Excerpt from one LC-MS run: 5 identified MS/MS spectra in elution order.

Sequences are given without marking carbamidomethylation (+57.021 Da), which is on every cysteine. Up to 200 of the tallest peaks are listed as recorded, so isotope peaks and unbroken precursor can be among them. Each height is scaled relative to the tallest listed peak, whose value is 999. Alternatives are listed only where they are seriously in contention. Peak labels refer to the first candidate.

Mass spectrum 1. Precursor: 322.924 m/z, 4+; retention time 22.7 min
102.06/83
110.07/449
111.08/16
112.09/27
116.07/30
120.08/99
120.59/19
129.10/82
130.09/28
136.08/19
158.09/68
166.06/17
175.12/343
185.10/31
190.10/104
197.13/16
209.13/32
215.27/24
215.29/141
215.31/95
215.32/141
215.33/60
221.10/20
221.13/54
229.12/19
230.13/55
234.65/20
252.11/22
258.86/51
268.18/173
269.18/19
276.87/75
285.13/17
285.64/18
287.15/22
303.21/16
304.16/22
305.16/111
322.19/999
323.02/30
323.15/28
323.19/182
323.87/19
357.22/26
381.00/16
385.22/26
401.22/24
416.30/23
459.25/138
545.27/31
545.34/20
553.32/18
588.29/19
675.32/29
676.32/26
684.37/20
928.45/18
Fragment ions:
175.12 y1
459.25 y3
230.13 y3(2+)
588.29 y4
675.32 y5
158.09 y1-NH3
305.16 y2-NH3
285.64 y4-H2O(2+)
268.18 b2-NH3
684.37 b6-NH3
229.12 int(VE)
285.13 int(HF)
385.22 int(RVE)
102.06 immonium E
110.07 immonium H
112.09 immonium R-NH3
120.08 immonium F
111.08 immonium H iso1
269.18 b2-NH3 iso1
676.32 y5 iso1
Ranked matches:
1. KRVETSEHFR (0.90)
Modifications: none | Theoretical neutral mass: 1287.6684 Da | Backbone bonds with an ion: 4 of 9

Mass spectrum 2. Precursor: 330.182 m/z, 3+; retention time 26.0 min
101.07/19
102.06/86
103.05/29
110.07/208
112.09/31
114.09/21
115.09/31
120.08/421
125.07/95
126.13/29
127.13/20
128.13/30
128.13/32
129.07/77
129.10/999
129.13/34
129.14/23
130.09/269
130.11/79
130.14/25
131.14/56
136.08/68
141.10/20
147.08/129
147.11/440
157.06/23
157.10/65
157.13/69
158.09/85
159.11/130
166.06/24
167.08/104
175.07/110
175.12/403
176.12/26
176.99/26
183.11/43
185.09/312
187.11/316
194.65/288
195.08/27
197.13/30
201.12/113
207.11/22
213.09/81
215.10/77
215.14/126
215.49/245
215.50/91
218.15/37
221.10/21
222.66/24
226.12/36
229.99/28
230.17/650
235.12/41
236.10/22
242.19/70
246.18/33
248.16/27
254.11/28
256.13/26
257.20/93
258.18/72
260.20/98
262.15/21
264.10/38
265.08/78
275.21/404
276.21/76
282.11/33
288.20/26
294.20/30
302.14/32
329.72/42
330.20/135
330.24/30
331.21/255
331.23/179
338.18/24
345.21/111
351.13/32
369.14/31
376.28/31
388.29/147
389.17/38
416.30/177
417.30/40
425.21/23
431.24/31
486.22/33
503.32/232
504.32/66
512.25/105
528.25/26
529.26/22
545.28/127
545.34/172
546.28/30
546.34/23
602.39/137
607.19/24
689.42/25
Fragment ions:
147.11 y1
275.21 y2
388.29 y3
194.65 y3(2+)
503.32 y4
602.39 y5
689.42 y6
345.21 y6(2+)
213.09 b2
486.22 b5
129.10 y1-H2O
130.09 y1-NH3
257.20 y2-H2O
258.18 y2-NH3
195.08 b2-H2O
282.11 b3-H2O
369.14 b4-H2O
185.09 a2
302.14 int(SVD)
389.17 int(SSVD)
276.21 y2 iso1
504.32 y4 iso1
Ranked matches:
1. DPSSVDIKK (0.99)
Modifications: none | Theoretical neutral mass: 987.5237 Da | Backbone bonds with an ion: 7 of 8

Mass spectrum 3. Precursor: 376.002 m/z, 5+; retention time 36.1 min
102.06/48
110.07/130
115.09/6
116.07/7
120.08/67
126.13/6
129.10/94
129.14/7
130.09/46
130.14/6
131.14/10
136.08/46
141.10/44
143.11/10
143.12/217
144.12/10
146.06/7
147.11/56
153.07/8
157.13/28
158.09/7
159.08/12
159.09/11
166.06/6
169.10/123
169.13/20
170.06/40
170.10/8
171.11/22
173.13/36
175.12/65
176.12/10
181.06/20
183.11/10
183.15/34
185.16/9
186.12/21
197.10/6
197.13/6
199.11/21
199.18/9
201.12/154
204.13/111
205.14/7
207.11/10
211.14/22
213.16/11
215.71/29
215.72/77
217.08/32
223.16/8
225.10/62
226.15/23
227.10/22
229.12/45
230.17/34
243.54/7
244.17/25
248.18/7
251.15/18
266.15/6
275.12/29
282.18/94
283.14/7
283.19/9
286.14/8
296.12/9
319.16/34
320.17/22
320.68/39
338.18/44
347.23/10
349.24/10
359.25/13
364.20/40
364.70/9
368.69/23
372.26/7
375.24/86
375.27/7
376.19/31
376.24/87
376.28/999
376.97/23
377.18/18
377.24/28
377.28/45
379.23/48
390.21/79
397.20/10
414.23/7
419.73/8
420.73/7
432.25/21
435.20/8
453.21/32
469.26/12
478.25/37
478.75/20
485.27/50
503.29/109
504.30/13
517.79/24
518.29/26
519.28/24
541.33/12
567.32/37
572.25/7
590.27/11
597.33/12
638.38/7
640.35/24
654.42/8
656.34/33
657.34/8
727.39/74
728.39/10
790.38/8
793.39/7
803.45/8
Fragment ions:
175.12 y1
419.73 y6(2+)
469.26 y7(2+)
517.79 y8(2+)
226.15 b2
414.23 b4
485.27 b5
158.09 y1-NH3
597.33 y4-NH3
199.11 b4-NH3(2+)
102.06 immonium E
110.07 immonium H
159.09 immonium W
176.12 y1 iso1
518.29 y8(2+) iso1
Ranked matches:
1. KPTSALDEPVSHWRPR (0.90)
Modifications: none | Theoretical neutral mass: 1874.9751 Da | Backbone bonds with an ion: 7 of 15
Likely also present: GLDISHISQR/3 at m/z 375.87, with b2 171.11, b3 286.14, y3 390.21, y4 503.29, y5 640.35, y6 727.39

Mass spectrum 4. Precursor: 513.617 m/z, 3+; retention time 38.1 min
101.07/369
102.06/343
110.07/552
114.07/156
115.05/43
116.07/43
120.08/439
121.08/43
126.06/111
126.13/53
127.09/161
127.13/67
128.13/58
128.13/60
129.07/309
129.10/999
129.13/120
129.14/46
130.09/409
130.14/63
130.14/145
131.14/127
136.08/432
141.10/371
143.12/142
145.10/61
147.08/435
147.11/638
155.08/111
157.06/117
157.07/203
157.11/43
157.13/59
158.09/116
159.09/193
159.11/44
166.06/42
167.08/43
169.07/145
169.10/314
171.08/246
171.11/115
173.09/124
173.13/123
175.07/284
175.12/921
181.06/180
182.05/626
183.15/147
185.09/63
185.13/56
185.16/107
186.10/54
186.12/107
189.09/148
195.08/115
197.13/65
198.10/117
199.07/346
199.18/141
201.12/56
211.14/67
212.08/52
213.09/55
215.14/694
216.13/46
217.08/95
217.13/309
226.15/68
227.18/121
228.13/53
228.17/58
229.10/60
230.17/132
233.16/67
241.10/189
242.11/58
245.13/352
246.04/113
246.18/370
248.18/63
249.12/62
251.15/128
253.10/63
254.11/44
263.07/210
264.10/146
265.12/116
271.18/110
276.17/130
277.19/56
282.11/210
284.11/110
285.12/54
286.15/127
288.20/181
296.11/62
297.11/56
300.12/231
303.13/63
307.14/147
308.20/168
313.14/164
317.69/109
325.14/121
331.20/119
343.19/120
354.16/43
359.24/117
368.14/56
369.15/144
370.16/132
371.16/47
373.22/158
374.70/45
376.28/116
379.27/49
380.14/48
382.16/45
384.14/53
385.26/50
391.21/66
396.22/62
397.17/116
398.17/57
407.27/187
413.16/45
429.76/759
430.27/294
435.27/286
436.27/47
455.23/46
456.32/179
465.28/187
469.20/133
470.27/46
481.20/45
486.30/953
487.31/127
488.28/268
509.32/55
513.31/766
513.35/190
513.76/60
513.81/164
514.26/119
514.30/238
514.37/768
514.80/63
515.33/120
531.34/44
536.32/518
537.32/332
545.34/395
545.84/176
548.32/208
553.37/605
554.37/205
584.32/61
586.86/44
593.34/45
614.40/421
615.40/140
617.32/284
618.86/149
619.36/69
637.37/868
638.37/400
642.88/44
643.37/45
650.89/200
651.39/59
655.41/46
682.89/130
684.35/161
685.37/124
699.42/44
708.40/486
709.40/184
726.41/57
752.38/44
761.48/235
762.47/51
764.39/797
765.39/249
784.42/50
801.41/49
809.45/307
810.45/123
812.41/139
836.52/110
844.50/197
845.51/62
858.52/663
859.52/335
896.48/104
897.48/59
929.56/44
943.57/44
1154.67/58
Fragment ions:
147.11 y1
246.18 y2
456.32 y4
553.37 y5
277.19 y5(2+)
836.52 y8
545.34 y10(2+)
618.86 y11(2+)
682.89 y12(2+)
726.41 y13(2+)
175.07 b2
303.13 b3
129.10 y1-H2O
130.09 y1-NH3
228.17 y2-H2O
586.86 y11-CH4SO(2+)
650.89 y12-CH4SO(2+)
157.06 b2-H2O
147.08 a2
101.07 immonium Q
545.84 y10(2+) iso1
554.37 y5 iso1
619.36 y11(2+) iso1
651.39 y12-CH4SO(2+) iso1
Ranked matches:
1. SSQM[+15.9949]PRPSVPPLVK (0.90)
Modifications: oxidation on M4 | Theoretical neutral mass: 1537.8286 Da | Backbone bonds with an ion: 9 of 13

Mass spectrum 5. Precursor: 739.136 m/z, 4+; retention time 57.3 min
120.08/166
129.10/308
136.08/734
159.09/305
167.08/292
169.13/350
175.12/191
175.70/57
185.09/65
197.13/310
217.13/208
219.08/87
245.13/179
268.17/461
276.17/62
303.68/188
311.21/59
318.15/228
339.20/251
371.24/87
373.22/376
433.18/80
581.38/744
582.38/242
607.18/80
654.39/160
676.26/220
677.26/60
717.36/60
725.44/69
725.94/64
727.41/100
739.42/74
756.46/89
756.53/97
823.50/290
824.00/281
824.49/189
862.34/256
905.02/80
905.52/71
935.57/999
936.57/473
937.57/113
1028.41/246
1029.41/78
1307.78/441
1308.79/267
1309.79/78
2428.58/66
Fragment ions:
175.12 y1
371.24 y3
581.38 y5
935.57 y9
1307.78 y12
654.39 y12(2+)
725.44 y14(2+)
823.50 y16(2+)
905.02 y17(2+)
219.08 b2
318.15 b3
433.18 b4
676.26 b6
862.34 b7
1028.41 b9-H2O
167.08 int(PS-H2O)
169.13 int(PV-CO)
185.09 int(PS)
197.13 int(PV)
217.13 int(PF-CO)
245.13 int(PF)
268.17 int(PVA)
276.17 int(FK)
339.20 int(PVAA)
373.22 int(PFK)
120.08 immonium F
136.08 immonium Y
159.09 immonium W
582.38 y5 iso1
677.26 b6 iso1
725.94 y14(2+) iso1
824.00 y16(2+) iso1
824.49 y16(2+) iso2
905.52 y17(2+) iso1
936.57 y9 iso1
937.57 y9 iso2
1029.41 b9-H2O iso1
1308.79 y12 iso1
1309.79 y12 iso2
Ranked matches:
1. M[+15.9949]AVDQDWPSVYPVAAPFKPSAVPLPVR (0.99)
Modifications: oxidation on M1 | Theoretical neutral mass: 2952.5208 Da | Backbone bonds with an ion: 13 of 26

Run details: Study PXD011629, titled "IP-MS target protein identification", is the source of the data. Conditions of this sample: material: SDS-PAGE gel band of immunoprecipitate; treatment: immunoprecipitation with monoclonal antibody; extract: antibody pull-down, in-gel digest. The proteins were cleaved with trypsin. The fragmentation method was HCD.